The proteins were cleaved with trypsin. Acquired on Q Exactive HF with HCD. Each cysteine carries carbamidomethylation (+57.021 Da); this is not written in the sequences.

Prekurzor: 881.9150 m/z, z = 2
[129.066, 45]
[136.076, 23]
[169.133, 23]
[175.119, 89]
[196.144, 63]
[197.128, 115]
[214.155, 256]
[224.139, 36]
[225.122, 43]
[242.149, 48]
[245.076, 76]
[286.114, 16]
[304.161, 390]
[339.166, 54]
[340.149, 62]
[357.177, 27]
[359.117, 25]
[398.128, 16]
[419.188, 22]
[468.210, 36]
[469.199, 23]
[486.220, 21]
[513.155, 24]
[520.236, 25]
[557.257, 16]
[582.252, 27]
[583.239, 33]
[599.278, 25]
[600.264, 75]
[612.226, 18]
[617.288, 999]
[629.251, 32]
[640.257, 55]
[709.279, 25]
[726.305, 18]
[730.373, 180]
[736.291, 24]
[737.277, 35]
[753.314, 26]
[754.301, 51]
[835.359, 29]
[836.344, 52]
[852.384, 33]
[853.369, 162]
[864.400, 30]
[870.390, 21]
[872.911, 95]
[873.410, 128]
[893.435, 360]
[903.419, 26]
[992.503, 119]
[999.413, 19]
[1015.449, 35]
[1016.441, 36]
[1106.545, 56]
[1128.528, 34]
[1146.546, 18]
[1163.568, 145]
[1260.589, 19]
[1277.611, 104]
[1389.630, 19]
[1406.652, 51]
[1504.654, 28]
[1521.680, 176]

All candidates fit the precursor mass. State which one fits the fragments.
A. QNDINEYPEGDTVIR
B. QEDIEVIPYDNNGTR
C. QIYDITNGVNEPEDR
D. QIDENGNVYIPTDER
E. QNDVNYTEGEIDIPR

QIDENGNVYIPTDER (D). The matched b and y ions number 1 for A, 3 for B, 5 for C, 19 for D and 2 for E.

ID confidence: 99%
Explained peaks: {"617.29": "y5", "304.16": "y2", "893.44": "y7", "214.16": "a2", "730.37": "y6", "1521.68": "y13", "853.37": "b8-NH3", "1163.57": "y10", "873.41": "prec-H2O^2 iso1", "992.50": "y8", "1277.61": "y11", "872.91": "prec-H2O^2", "175.12": "y1", "245.08": "internal-DE", "600.26": "b5", "340.15": "b3-NH3", "1106.55": "y9", "640.26": "b6-NH3", "339.17": "b3-H2O", "754.30": "b7-NH3", "1406.65": "y12", "242.15": "b2", "225.12": "b2-NH3", "468.21": "b4-H2O", "224.14": "b2-H2O", "1015.45": "b9-H2O", "1128.53": "b10-H2O", "583.24": "b5-NH3", "852.38": "b8-H2O", "1504.65": "y13-NH3", "582.25": "b5-H2O", "357.18": "b3", "753.31": "b7-H2O", "599.28": "y5-H2O", "359.12": "internal-DEN", "520.24": "y4", "136.08": "Y immonium", "419.19": "y3", "870.39": "b8", "486.22": "b4", "1260.59": "y11-NH3", "1389.63": "y12-NH3", "1146.55": "b10", "286.11": "internal-NGN"}